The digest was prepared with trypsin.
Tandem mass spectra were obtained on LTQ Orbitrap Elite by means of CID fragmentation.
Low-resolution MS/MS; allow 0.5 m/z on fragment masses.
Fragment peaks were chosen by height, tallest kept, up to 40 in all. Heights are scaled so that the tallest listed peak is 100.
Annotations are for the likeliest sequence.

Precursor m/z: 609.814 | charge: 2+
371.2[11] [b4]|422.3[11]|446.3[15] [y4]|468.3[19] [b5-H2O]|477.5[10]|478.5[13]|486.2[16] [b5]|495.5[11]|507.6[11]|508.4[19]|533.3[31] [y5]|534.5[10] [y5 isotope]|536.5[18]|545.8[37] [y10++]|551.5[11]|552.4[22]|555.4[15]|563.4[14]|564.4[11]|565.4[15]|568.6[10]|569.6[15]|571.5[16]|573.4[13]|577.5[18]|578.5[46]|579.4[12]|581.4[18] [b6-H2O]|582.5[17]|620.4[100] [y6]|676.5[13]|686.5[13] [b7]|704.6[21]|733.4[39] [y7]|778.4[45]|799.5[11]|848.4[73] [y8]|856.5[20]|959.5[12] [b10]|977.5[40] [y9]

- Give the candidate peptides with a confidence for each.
  AGLEDISSGELK (confidence 99%)

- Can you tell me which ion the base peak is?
  mz=620.4; ion=y6; description=the last 6 residues (SSGELK), charge 1+